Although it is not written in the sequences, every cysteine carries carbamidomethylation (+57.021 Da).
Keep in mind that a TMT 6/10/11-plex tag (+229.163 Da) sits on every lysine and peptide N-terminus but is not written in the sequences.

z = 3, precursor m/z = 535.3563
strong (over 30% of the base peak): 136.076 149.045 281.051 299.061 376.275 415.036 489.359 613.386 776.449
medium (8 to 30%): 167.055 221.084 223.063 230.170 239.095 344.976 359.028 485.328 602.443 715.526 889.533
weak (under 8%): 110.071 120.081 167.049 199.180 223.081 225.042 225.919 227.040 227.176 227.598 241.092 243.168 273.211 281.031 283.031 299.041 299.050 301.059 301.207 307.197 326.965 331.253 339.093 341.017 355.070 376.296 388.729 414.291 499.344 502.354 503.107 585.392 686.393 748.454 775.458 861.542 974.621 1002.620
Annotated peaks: 136.076 imm Y; 199.180 int(LL-CO); 227.176 int(LL); 230.170 intact tag; 273.211 a(1); 301.207 b(1); 376.275 y(1); 414.291 b(2); 485.328 b(3); 489.359 y(2); 585.392 a(4); 602.443 y(3); 613.386 b(4); 715.526 y(4); 748.454 a(5); 776.449 b(5); 861.542 a(6); 889.533 b(6); 974.621 a(7); 1002.620 b(7)
Candidate sequences:
1. ALAQYLLLLK (0.99)
PTMs: only the fixed ones; Chemical formula: C72[13C]8H136N14[15N]2O17; Matched intensity: 47%; Source protein: Peroxisomal membrane protein 2 (Pxmp2, P42925); Residues: 21-30; Order not fixed by the main ion series: none

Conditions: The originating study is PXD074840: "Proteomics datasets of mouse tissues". The material is from Mus musculus. Experimental condition: strain: C57BL/6N; sex: male and female mixed in TMT set. Protein digestion was performed with trypsin. Peptides were fragmented with HCD and the spectra were recorded on Orbitrap Exploris 240.